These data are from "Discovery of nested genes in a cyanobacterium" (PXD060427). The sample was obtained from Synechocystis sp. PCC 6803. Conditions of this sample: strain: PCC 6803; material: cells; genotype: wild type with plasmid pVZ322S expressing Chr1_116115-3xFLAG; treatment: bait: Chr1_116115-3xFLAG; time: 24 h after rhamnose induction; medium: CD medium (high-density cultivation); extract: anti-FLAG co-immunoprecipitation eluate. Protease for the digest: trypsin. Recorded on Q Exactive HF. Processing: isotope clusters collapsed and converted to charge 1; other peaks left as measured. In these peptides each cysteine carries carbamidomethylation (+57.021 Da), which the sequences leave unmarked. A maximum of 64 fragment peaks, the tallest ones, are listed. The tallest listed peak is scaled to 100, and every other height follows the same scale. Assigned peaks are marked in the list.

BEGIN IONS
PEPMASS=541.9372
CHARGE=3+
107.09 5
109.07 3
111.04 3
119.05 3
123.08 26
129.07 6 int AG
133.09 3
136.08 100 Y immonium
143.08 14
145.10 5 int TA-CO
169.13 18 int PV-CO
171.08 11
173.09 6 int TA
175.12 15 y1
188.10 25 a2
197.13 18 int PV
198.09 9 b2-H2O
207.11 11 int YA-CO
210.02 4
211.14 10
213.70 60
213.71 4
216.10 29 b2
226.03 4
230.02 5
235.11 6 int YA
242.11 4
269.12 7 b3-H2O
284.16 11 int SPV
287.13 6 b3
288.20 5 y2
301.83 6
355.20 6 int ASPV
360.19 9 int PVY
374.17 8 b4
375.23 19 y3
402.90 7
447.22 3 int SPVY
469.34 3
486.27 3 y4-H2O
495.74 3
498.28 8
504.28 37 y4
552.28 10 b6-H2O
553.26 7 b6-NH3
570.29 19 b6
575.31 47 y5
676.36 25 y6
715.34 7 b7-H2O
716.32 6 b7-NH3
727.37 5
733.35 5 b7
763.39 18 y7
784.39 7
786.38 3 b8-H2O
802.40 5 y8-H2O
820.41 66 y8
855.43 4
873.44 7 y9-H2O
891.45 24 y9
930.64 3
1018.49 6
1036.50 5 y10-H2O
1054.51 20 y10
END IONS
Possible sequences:
- NTASPVYAGSTAESLR (high, 99%)
Chemical formula: C68H110N20O26
Calculated mass: 1622.7900 Da
Share of listed intensity explained: 75%
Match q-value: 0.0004
Protein match: Phycobilisome 32.1 kDa linker polypeptide, phycocyanin-associated, rod 2 (cpcC2, P73204)
Species: Synechocystis sp.